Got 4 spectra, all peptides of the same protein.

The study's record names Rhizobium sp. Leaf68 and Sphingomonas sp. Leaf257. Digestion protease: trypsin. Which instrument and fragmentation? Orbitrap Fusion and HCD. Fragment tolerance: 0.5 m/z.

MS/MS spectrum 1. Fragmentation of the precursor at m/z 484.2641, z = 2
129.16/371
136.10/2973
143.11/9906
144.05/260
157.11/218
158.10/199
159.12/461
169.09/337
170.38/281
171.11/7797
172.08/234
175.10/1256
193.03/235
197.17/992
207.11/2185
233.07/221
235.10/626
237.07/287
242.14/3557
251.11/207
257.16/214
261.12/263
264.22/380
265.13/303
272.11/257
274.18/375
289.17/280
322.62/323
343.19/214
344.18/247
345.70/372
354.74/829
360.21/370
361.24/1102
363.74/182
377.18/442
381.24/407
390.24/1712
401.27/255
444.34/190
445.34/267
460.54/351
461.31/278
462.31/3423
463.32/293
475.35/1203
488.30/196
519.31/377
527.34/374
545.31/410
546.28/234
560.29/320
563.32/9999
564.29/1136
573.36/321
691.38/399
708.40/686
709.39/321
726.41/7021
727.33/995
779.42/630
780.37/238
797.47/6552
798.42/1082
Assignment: GLAYTTSVR
How sure: secure
Interpreted peaks:
  563.32 y_5
  143.11 a_2
  171.11 b_2
  726.41 y_6
  797.47 y_7
  242.14 b_3
  462.31 y_4
  136.10 imm. Y
  390.24 y_7-H2O++
  175.10 y_1
  475.35 p-H2O++
  564.29 y_5 isotope
  361.24 y_3
  798.42 y_7 isotope
  727.33 y_6 isotope
  354.74 y_6-H2O++
  708.40 y_6-H2O
  779.42 y_7-H2O
  377.18 a_4
  545.31 y_5-H2O
  274.18 y_2
  463.32 y_4 isotope
  445.34 y_4-NH3
  344.18 y_3-NH3
  157.11 y_1-H2O
  343.19 y_3-H2O
  257.16 y_2-NH3
  488.30 b_5-H2O
  444.34 y_4-H2O

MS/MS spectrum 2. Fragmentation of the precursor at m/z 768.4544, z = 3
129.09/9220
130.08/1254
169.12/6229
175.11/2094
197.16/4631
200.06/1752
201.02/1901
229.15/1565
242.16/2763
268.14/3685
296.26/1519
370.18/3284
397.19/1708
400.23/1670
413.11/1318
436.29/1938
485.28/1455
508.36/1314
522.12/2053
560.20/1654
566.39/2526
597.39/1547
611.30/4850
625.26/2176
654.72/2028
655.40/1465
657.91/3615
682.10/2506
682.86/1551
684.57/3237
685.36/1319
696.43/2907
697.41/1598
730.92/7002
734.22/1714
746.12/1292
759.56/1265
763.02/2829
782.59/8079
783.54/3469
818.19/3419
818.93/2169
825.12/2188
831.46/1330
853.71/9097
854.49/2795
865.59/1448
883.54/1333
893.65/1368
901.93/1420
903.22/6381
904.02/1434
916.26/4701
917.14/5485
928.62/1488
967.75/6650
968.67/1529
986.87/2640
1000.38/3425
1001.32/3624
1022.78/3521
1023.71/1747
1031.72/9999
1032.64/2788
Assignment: IKQEVGIARPPADGIGVTIQIK
How sure: secure
Interpreted peaks:
  1031.72 y_20++
  129.09 y_1-H2O
  853.71 y_17++
  730.92 y_21+++
  967.75 y_19++
  903.22 y_18++
  1022.78 b_20++
  370.18 b_3
  242.16 b_2 or y_2-H2O
  825.12 y_16++
  436.29 y_8++
  928.62 y_9
  655.40 b_6
  901.93 b_18++

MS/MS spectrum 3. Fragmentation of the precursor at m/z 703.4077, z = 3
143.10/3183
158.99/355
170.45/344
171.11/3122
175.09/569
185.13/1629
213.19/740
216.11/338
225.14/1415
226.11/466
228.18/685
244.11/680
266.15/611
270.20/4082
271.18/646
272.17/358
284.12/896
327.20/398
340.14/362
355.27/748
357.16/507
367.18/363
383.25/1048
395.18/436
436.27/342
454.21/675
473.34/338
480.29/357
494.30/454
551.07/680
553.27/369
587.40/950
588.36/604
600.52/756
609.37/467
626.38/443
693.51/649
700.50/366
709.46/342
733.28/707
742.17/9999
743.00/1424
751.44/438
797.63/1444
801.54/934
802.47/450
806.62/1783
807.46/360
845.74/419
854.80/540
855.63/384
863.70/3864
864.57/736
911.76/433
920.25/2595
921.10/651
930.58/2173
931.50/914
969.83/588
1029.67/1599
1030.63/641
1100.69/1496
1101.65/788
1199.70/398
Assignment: GIVLNEPSVVAVETINGIKR
How sure: secure
Interpreted peaks:
  742.17 y_14++
  270.20 b_3
  863.70 y_16++
  143.10 a_2
  171.11 b_2
  920.25 y_17++
  930.58 y_8
  806.62 y_15++
  1029.67 y_9
  1100.69 y_10
  797.63 y_15-H2O++
  383.25 b_4
  587.40 y_5
  801.54 y_7
  931.50 y_8 isotope
  1101.65 y_10 isotope
  600.52 y_11++
  355.27 a_4
  551.07 y_10++
  693.51 y_13++
  1030.63 y_9 isotope
  969.83 y_18++
  175.09 y_1
  609.37 b_6-NH3
  802.47 y_7 isotope
  626.38 b_6
  1199.70 y_11
  700.50 y_6
  480.29 b_5-NH3
  473.34 y_4

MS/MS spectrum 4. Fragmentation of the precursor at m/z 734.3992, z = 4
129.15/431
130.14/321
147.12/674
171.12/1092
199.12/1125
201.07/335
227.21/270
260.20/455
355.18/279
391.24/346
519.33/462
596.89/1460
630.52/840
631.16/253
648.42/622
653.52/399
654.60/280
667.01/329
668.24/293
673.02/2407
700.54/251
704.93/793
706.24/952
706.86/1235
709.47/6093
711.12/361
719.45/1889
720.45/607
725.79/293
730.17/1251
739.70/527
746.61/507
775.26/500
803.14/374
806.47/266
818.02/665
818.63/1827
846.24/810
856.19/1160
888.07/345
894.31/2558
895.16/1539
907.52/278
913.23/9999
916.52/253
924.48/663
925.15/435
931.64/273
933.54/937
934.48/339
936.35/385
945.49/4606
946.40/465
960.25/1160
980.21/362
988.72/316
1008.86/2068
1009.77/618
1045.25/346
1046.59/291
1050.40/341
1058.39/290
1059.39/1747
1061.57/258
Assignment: TPGNIEAIRPLRDGVIADIDVAEQMIK
How sure: secure
Interpreted peaks:
  913.23 y_25+++
  945.49 y_26+++ or b_18++
  894.31 y_24+++
  719.45 y_6
  818.63 y_7
  1059.39 b_20++
  730.17 p-H2O++++
  856.19 y_23+++
  199.12 b_2
  171.12 a_2
  933.54 y_8
  630.52 b_18+++
  147.12 y_1
  648.42 y_5
  720.45 y_6 isotope
  519.33 y_4
  260.20 y_2
  129.15 y_1-H2O
  391.24 y_3
  934.48 y_8 isotope
  1046.59 y_9
  916.52 y_8-NH3

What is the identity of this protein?
Cell shape-determining protein MreB (mreB, A0A147IR73, Sphingomonas sanguinis).

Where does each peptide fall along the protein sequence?
GIVLNEPSVVAVETINGIKR (31-50), TPGNIEAIRPLRDGVIADIDVAEQMIK (65-91), GLAYTTSVR (179-187), IKQEVGIARPPADGIGVTIQIK (217-238).

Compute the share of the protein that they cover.
The coverage comes to 78 of 346 residues, or 23%.